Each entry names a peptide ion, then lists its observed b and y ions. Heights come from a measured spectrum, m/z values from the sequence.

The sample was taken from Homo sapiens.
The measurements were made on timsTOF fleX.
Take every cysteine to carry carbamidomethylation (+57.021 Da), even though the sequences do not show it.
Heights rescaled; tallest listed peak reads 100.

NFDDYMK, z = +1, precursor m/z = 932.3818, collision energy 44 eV
441.2166  100 y3
671.2705  92 y5
492.1725  82 b4
786.2763  77 b6
556.2436  42 y4
655.2358  15 b5

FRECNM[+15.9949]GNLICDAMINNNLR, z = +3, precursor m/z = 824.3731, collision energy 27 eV
707.2930  100 b5
1025.3928  68 b8
626.2841  66 b10++
743.4158  64 y6
516.2889  62 y4
763.8129  58 b12++
1092.4581  58 b18++
882.9131  56 y15++
610.7792  55 y10++
667.3212  53 y11++
630.3318  52 y5
799.3314  52 b13++
372.2116  49 y6++
706.2994  48 b11++
456.1786  47 b7++
569.7421  46 b9++
288.2030  43 y2
874.4564  42 y7
921.3937  41 b15++
864.8517  40 b14++
593.2501  40 b4
945.4935  39 y8
854.3284  38 b6
1220.5510  35 y10
1138.4768  34 b9
1333.6351  33 y11
402.2459  32 y3
1060.5204  30 y9
1251.5609  30 b10
978.4152  26 b16++

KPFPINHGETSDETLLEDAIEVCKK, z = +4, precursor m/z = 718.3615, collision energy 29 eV
833.9072  100 b15++
777.3652  89 b14++
417.7347  81 b7++
534.3068  69 y4
435.2384  66 y3
847.4706  59 y7
890.4492  53 b16++
1091.5402  50 y9
602.8157  49 y10++
697.4032  47 b6
875.4324  47 y15++
1048.0026  42 b19++
776.4335  37 y6
446.2454  35 b8++
962.4976  34 y8
834.4621  29 b7
1020.5261  26 b9
1204.6241  20 y10
663.3494  14 y5

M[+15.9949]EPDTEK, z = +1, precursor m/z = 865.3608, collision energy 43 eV
377.2031  100 y3
276.1554  84 y2
590.2126  75 b5
718.3254  67 y6
489.1650  47 b4

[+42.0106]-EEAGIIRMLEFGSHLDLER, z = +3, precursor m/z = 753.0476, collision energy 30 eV
542.2457  100 b5
429.1616  59 b4
858.4485  36 y14++
655.3297  33 b6
926.4690  32 y8
943.5013  32 y16++
372.1401  29 b3
914.9905  20 y15++
869.4476  19 y7

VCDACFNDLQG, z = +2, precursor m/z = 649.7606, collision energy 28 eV
982.3394  100 b8
753.2695  92 b6
1095.4233  83 b9
317.1819  72 y3
204.0979  66 y2
693.3203  66 y6
260.1064  65 b2
446.1704  64 b4
924.3880  55 y8
853.3509  54 y7
606.2010  52 b5
375.1333  45 b3
867.3124  36 b7
432.2089  32 y4
546.2518  10 y5
1039.4149  9 y9

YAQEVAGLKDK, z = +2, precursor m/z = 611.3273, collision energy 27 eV
390.2347  100 y3
987.5469  70 y9
859.4883  67 y8
560.3402  66 y5
960.5149  49 b9
1058.5841  24 y10
662.3144  23 b6

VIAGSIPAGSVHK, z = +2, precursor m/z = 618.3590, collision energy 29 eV
541.3344  100 b6
808.4676  84 y8
952.5211  74 y10
695.3835  69 y7
1023.5582  57 y11
895.4996  53 y9
213.1598  48 b2
598.3307  46 y6
952.5462  37 b11
638.3872  27 b7

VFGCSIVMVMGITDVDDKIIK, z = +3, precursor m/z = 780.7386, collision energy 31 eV
247.1441  100 b2
731.4298  66 y6
1216.6783  66 y11
1046.5729  65 y9
939.0098  58 y17++
1047.5358  49 y19++
464.1962  47 b4
763.3807  46 b7
830.4982  27 y7
664.3123  23 b6
894.4212  20 b8
1347.7189  20 y12